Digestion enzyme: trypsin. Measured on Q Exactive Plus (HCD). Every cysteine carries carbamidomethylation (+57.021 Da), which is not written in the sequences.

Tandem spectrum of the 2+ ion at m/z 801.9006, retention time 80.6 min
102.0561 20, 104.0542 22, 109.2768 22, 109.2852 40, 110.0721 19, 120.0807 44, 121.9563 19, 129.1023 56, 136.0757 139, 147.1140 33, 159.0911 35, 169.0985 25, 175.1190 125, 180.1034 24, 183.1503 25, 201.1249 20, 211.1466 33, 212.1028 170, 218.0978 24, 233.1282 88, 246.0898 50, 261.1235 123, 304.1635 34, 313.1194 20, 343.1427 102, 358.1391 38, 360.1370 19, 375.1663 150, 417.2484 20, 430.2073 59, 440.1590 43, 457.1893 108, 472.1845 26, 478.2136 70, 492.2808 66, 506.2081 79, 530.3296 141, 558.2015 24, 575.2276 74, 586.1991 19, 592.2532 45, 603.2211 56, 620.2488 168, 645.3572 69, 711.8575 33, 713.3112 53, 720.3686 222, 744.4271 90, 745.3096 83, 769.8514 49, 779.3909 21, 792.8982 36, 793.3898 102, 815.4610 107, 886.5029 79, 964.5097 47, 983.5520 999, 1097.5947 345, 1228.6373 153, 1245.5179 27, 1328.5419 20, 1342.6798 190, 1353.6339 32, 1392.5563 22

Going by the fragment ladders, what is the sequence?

The 2+ precursor ion, m/z 801.9006, has neutral mass 1601.787 Da.

With water plus a proton (19.018) as the starting point, the y ladder from the C-terminus reads:
y1 175.1190: +156.1012 = R
y2 304.1635: +129.0445 = E
y3 417.2484: +113.0849 = L/I
y4 530.3296: +113.0812 = L/I
y5 645.3572: +115.0276 = D
y6 744.4271: +99.0699 = V
y7 815.4610: +71.0339 = A
y8 886.5029: +71.0419 = A
y9 983.5520: +97.0491 = P
y10 1097.5947: +114.0427 = N
y11 1228.6373: +131.0426 = M
y12 1342.6798: +114.0425 = N
From the last y ion to the intact peptide (MH+): 260.11 = a gap that could be L/I + M(+15.99), or P + Y

b ions read from the N-terminal end; the starting point is a proton (1.007):
b2 261.1235: +260.1162 = a gap that could be L/I + M(+15.99), or P + Y
b3 375.1663: +114.0428 = N
b4 506.2081: +131.0418 = M
b5 620.2488: +114.0407 = N

Result: [260.1162 Da]NMNPAAVDLLER, incomplete where a mass is shown. Mass does not tell L from I, so L stands for either.

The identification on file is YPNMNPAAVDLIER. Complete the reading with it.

- YP: calculated 260.116, observed 260.1162
Calculated mass 1601.787 Da; observed 1601.787 Da.

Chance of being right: 0.99
Matched peaks:
E immonium: 102.0561
M immonium: 104.0542
Y immonium: 136.0757
internal-PA: 169.0985
y1: 175.1190
internal-PN: 212.1028
internal-NM-CO: 218.0978
a2: 233.1282
internal-NM: 246.0898
b2: 261.1235
y2: 304.1635
internal-PNM: 343.1427
b3-NH3: 358.1391
internal-NMN: 360.1370
b3: 375.1663
y3: 417.2484
internal-PNMN: 457.1893
a4: 478.2136
y9^2: 492.2808
b4: 506.2081
y4: 530.3296
a5: 592.2532
b5-NH3: 603.2211
b5: 620.2488
y5: 645.3572
y13-NH3^2: 711.8575
y13^2: 720.3686
y6: 744.4271
precursor-H2O^2: 792.8982
precursor-NH3^2: 793.3898
y7: 815.4610
y8: 886.5029
y9: 983.5520
y10: 1097.5947
y11: 1228.6373
y12: 1342.6798